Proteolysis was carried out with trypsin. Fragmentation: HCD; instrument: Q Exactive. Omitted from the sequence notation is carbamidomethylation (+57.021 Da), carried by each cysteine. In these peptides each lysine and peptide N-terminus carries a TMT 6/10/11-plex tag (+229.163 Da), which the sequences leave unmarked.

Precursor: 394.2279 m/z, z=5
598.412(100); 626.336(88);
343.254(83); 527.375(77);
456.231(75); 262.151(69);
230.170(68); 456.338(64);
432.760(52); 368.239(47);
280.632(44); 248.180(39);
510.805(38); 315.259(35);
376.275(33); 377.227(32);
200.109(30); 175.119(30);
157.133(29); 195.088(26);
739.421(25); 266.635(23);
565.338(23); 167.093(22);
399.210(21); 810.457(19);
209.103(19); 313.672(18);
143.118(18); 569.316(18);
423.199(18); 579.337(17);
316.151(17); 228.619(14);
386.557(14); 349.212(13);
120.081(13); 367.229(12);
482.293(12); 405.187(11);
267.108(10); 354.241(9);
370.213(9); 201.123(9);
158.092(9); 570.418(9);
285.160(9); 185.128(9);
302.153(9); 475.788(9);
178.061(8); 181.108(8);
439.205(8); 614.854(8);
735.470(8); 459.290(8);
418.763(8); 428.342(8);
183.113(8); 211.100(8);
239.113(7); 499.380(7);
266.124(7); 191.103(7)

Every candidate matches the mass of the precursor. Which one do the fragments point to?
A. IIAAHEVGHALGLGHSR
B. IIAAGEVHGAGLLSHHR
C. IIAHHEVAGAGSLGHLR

IIAAHEVGHALGLGHSR (A). b and y ions with a match: 25 for A, 6 for B and 10 for C.

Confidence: 0.99
Annotated peaks: 157.13 int. IA-CO | 158.09 y1-NH3 | 167.09 int. GH-CO | 175.12 y1 | 181.11 int. AH-CO | 185.13 int. IA | 191.10 y3-H2O(2+) | 195.09 int. GH | 200.11 y3(2+) | 209.10 int. AH | 228.62 y4(2+) | 230.17 intact tag | 239.11 int. HE-CO | 262.15 y2 | 266.12 int. GHA | 267.11 int. HE | 285.16 y5(2+) | 313.67 y6(2+) | 315.26 a1 | 343.25 b1 | 368.24 b5(2+) | 370.21 y7(2+) | 386.56 b9(3+) | 399.21 y3 | 423.20 int. HEVG | 428.34 a2 | 432.76 b6(2+) | 439.21 y4-NH3 | 456.23 y4 | 456.34 b2 | 482.29 b7(2+) | 499.38 a3 | 510.81 b8(2+) | 527.38 b3 | 569.32 y5 | 570.42 a4 | 579.34 b9(2+) | 598.41 b4 | 614.85 b10(2+) | 626.34 y6 | 735.47 b5 | 739.42 y7 | 810.46 y8